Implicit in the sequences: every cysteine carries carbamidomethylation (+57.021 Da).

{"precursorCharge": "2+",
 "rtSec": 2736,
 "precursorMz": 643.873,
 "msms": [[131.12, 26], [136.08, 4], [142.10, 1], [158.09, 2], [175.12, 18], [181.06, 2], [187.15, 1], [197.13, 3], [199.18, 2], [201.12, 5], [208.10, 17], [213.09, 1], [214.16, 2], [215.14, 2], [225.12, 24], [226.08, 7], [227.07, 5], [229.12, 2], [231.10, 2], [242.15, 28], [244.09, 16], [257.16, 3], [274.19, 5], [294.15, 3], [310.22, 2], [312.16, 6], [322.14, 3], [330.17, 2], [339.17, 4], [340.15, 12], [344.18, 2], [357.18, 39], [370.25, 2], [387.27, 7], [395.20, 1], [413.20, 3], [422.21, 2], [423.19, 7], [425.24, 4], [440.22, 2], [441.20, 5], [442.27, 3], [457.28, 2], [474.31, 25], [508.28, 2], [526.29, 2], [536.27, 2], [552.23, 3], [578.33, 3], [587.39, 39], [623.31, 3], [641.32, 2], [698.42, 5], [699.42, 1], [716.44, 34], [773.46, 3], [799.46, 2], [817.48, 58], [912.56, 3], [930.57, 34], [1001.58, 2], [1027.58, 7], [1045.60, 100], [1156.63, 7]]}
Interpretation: LQN(+0.98)LTELSLVR (0.99)
Modified residues: deamidation on N3; Molecular formula: C56H99N15O19; Monoisotopic mass: 1285.7242 Da; Protein: Leucine-rich repeat transmembrane protein FLRT1 (FLRT1, Q9NZU1); Protein's organism: Homo sapiens; Measured neutral mass: 1285.731 Da; Order not shown by the fragments: L1-Q2
Ion assignments:
m/z 175.12: y1
m/z 274.19: y2
m/z 387.27: y3
m/z 474.31: y4
m/z 587.39: y5
m/z 716.44: y6
m/z 817.48: y7
m/z 930.57: y8
m/z 1045.60: y9
m/z 242.15: b2
m/z 357.18: b3
m/z 158.09: y1-NH3
m/z 257.16: y2-NH3
m/z 370.25: y3-NH3
m/z 457.28: y4-NH3
m/z 698.42: y6-H2O
m/z 912.56: y8-H2O
m/z 1027.58: y9-H2O
m/z 1156.63: y10-NH3
m/z 578.33: y10-H2O++
m/z 225.12: b2-NH3
m/z 339.17: b3-H2O
m/z 340.15: b3-NH3
m/z 214.16: a2
m/z 187.15: int LT-CO
m/z 197.13: int LT-H2O
m/z 201.12: int LS
m/z 213.09: int TE-H2O
m/z 215.14: int LT
m/z 229.12: int N(+0.98)L
m/z 231.10: int TE
m/z 244.09: int QN(+0.98)
m/z 312.16: int N(+0.98)LT-H2O
m/z 330.17: int N(+0.98)LT
m/z 344.18: int LTE

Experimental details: The origin of the sample is Homo sapiens. Peptides were produced with trypsin as the protease. Precursors were fragmented using HCD.